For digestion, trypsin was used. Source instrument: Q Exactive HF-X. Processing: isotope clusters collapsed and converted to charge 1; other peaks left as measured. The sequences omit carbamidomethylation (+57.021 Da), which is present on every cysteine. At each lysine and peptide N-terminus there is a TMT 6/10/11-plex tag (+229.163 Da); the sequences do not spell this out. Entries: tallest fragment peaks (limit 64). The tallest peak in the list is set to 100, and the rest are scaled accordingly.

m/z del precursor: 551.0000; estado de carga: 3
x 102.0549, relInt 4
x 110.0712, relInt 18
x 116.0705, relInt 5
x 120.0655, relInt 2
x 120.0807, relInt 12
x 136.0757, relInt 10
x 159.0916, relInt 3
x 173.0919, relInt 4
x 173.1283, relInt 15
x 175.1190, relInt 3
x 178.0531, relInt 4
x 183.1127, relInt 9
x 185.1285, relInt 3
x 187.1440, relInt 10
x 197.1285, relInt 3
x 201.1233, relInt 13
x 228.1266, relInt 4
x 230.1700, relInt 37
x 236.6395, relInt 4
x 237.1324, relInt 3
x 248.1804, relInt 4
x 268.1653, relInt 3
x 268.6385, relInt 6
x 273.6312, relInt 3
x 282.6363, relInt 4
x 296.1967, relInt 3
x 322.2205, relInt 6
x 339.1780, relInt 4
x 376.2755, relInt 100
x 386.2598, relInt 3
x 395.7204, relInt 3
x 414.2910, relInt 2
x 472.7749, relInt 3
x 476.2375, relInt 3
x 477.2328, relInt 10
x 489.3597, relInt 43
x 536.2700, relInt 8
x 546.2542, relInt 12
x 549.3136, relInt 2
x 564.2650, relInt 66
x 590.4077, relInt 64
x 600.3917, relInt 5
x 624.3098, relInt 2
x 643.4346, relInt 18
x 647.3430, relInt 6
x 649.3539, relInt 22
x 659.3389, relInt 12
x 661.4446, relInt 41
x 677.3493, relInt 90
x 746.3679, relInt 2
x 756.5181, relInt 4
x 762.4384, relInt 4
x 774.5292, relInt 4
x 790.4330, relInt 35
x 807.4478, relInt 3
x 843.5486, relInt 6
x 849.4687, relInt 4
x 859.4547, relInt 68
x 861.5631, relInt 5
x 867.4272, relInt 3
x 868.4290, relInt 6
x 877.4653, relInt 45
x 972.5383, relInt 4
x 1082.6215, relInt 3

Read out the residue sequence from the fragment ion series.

Neutral precursor mass: 1649.978 Da, from m/z 551.0000 at charge 3+.

y series read C-terminus first; origin at water plus a proton (19.018):
y1 376.2755: +357.2577 = K(+229.16)
y2 489.3597: +113.0842 = L/I
y3 590.4077: +101.0480 = T
y4 661.4446: +71.0369 = A
y5 774.5292: +113.0846 = L/I
y6 861.5631: +87.0339 = S
What remains between the final y ion and the whole peptide (MH+)? 789.42 = unidentified residues

Reading from the N-terminal end, the b series starts at a proton (1.007):
b2 477.2328: +476.2255 = perhaps C(+57.02) + S, after taking off the terminal +229.16 (order unknown)
b3 564.2650: +87.0322 = S
b4 677.3493: +113.0843 = L/I
b5 790.4330: +113.0837 = L/I
b6 877.4653: +87.0323 = S

These steps get as far as [476.2255]SLLSLATLK, leaving the gaps open. Leu and Ile weigh the same, so both are written L.

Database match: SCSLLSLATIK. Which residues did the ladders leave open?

476.2255: [TMT6plex]-SC[Carbamidomethyl], 476.226 by calculation
Total: 1649.979 Da calculated, 1649.978 Da from the precursor.

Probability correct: 99%
Assignments: internal-AT (173.0919), internal-SL-CO (173.1283), internal-SL-H2O (183.1127), internal-LA (185.1285), internal-SL (201.1233), tag ion (230.1700), y4-H2O 2+ (322.2205), y1 (376.2755), b2 (477.2328), y2 (489.3597), a3 (536.2700), b3-H2O (546.2542), b3 (564.2650), y3 (590.4077), y4-H2O (643.4346), a4 (649.3539), b4-H2O (659.3389), y4 (661.4446), b4 (677.3493), y5-H2O (756.5181), a5 (762.4384), y5 (774.5292), b5 (790.4330), y6-H2O (843.5486), a6 (849.4687), b6-H2O (859.4547), y6 (861.5631), b6 (877.4653), b7-H2O (972.5383)